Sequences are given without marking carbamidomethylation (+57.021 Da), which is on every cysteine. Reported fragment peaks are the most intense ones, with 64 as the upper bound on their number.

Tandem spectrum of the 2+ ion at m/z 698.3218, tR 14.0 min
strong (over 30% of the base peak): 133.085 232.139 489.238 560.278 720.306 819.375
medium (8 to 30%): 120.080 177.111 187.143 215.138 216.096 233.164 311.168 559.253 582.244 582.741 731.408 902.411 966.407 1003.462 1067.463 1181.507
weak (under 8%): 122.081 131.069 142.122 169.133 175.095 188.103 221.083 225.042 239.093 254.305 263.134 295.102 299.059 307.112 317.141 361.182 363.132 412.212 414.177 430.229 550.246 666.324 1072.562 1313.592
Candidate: LTNTM[Oxidation]VCAGAEGR
Posterior probability: 0.99
Modifications: oxidation on M5 | Molecular formula: C54H94N18O21S2 | Error: +0.6 ppm | Source protein: Kallikrein-15 (KLK15, Q9H2R5) | Location: 188-200 | Taxon: Homo sapiens | Neutral mass: 1394.629 Da
Fragment matches: 187.143 -> a2+, 188.103 -> int TN-CO, 215.138 -> b2+, 216.096 -> int TN, 232.139 -> y2+, 311.168 -> b3-H2O+, 361.182 -> y3+, 363.132 -> int NTM[Oxidation], 412.212 -> b4-H2O+, 430.229 -> b4+, 489.238 -> y5+, 559.253 -> b5-H2O+, 560.278 -> y6+, 582.244 -> y11-H2O++, 582.741 -> y11-NH3++, 666.324 -> parent-CH4SO++, 720.306 -> y7+, 819.375 -> y8+, 902.411 -> y9-CH4SO+, 966.407 -> y9+, 1003.462 -> y10-CH4SO+, 1067.463 -> y10+, 1181.507 -> y11+

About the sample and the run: This sample is of Homo sapiens origin. The digest was prepared with trypsin. Note that fragmentation was by HCD.